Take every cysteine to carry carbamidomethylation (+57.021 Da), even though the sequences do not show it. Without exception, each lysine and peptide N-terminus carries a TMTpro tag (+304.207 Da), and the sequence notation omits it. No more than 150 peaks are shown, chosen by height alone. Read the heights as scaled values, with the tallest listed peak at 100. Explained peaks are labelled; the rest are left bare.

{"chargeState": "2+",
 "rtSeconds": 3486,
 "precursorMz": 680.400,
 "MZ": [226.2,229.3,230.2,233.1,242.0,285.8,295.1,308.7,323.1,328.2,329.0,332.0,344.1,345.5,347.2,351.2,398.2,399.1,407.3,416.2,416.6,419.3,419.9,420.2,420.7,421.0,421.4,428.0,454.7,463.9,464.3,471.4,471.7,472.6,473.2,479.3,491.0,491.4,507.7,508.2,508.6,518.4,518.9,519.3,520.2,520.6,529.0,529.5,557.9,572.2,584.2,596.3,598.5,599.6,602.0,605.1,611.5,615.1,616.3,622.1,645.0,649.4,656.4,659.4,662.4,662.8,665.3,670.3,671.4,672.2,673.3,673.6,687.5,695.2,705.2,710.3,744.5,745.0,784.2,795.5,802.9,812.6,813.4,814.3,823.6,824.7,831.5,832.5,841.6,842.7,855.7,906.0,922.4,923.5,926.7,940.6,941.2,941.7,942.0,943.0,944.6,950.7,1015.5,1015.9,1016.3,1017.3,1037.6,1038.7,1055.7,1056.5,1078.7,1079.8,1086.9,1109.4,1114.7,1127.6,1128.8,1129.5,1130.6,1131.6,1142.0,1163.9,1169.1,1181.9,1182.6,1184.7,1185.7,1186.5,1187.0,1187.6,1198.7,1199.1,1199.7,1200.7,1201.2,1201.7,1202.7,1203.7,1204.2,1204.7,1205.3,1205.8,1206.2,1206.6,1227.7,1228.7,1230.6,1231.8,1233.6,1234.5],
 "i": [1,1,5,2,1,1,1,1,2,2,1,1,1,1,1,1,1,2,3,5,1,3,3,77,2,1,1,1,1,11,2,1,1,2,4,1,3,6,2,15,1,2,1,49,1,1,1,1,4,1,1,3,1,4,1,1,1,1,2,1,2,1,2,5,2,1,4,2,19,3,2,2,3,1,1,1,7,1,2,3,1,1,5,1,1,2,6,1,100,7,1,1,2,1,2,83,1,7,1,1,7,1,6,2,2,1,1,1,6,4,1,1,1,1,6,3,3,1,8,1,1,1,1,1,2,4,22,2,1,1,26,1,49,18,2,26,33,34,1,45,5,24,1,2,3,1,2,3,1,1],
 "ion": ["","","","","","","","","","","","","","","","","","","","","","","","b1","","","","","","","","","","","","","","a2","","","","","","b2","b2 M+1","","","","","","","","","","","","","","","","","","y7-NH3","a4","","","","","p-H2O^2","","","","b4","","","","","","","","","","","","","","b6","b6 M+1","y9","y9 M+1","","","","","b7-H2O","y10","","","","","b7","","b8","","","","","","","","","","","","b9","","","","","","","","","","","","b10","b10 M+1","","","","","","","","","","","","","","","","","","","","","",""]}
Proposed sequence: DVPAGSLAVAR
Confidence in the match: high, 99%
Mods: only the fixed ones; Explained intensity: 45%; Backbone bonds with an ion: 8 of 10; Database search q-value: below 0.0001; Taxon: Streptomyces formicae; Order not shown by the fragments: P3-A4, G5-S6

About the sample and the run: Sample: Streptomyces formicae. Sample details: material: whole-cell biomass; medium: SFM agar; time: 5 days growth. Protein cleavage by trypsin. MS2 spectra: CID, acquired on Orbitrap Eclipse. The fragment scans are low resolution (about ±0.5 m/z).